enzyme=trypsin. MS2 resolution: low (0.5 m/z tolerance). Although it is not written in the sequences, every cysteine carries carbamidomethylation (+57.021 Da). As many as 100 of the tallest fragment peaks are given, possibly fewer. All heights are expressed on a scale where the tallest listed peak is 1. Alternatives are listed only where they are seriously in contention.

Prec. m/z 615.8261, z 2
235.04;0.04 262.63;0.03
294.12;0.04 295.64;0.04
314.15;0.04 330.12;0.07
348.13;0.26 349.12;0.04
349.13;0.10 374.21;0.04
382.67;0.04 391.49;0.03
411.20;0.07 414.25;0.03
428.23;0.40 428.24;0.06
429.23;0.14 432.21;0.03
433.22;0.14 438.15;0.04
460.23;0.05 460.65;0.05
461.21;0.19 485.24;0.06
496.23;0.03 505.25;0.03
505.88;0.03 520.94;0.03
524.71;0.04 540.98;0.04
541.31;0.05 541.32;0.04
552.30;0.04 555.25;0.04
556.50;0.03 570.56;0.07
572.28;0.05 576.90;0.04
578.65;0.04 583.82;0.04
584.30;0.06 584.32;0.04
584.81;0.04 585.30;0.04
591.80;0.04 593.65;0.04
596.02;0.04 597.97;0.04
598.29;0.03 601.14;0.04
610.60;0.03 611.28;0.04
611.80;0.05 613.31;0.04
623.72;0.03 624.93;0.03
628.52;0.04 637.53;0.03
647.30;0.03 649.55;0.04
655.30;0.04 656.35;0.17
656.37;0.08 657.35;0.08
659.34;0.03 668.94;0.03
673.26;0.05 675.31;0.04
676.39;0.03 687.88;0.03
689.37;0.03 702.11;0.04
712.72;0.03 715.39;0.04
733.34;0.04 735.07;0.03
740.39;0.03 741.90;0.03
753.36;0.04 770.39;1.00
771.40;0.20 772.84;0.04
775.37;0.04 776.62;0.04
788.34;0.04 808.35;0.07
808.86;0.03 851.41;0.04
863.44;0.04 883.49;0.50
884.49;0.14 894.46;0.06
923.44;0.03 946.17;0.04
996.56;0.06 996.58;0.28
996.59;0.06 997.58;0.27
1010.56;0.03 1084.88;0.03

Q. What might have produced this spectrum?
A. SM[Oxidation]LINDLPVGR 99%

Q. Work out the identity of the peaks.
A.
- b2, 235.04
- y3-17, 314.15
- b3-18, 330.12
- b3, 348.13
- y4-17, 411.20
- y4, 428.23
- a4, 433.22
- b4, 461.21
- y5, 541.31
- y6, 656.35
- b6-17, 673.26
- y7-17, 753.36
- y7, 770.39
- y7 isotope, 771.40
- y8, 883.49
- y8 isotope, 884.49
- y9, 996.58

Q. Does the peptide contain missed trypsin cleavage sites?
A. No site was missed.